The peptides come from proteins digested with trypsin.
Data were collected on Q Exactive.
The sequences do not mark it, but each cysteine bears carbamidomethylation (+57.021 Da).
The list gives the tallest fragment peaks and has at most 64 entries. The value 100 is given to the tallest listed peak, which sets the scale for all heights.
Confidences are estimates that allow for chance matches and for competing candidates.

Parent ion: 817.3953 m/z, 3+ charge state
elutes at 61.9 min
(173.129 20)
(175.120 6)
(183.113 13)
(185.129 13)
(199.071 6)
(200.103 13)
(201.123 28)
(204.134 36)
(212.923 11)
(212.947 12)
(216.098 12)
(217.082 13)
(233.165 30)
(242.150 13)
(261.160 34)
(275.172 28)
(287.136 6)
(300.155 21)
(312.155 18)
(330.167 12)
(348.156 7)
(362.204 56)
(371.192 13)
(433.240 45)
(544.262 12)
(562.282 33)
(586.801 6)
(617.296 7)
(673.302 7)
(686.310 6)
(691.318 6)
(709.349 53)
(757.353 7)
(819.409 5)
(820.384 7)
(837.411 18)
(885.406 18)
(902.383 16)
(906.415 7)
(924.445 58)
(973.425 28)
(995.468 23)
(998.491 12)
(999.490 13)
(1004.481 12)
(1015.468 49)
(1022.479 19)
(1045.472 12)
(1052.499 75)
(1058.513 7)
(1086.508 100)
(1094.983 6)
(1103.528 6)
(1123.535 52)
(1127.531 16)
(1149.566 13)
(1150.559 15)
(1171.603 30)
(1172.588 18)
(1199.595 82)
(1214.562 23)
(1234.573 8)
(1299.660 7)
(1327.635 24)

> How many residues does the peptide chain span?
Residue count: 24.

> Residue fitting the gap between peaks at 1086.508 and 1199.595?
Observed 113.087, residue mass 113.084, matched to leucine or isoleucine (L/I).

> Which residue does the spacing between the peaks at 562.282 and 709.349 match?
Taking the difference yields 147.067, in agreement with phenylalanine (F), residue mass 147.068.

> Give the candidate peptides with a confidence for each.
ISELDDRADALQAGASQFEASAGK - 0.99

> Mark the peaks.
y2 +GK (204.134) | y3 +A (275.172) | y4 +S (362.204) | y5 +A (433.240) | y6 +E (562.282) | y7 +F (709.349) | y8 +Q (837.411) | y9 +S (924.445) | y10 +A (995.468) | y11 +G (1052.499) | y12 +A (1123.535) | y20(2+) (1004.481) | b2 +IS (201.123) | b3 +E (330.167) | b6 +LDD (673.302) | b9 +RAD (1015.468) | b10 +A (1086.508) | b11 +L (1199.595) | b12 +Q (1327.635) | y8-H2O (819.409) | y8-NH3 (820.384) | y13-NH3 (1234.573) | y13-H2O(2+) (617.296) | b2-H2O (183.113) | b3-H2O (312.155) | a2 (173.129) | a10 (1058.513) | a11 (1171.603) | a12 (1299.660) | internal AL (185.129) | internal SE-H2O (199.071) | internal QA (200.103) | internal SQ (216.098) | internal SE (217.082) | internal LQ (242.150) | internal ASQ (287.136) | internal DAL (300.155) | internal FEA (348.156) | internal ADAL (371.192)

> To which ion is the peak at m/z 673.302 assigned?
Peak m/z 673.302 -> b6: the first 6 residues (ISELDD), charge 1+.

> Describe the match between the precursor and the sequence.
The deviation from the calculated m/z of 817.3980 is -3.3 ppm.

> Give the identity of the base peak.
For m/z 1086.508, the assignment is b10: the first 10 residues (ISELDDRADA), charge 1+.

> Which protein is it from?
V-SNARE coiled-coil homology domain-containing protein (DPMN_119540, A0A9D4JMV4), residues 74 to 97.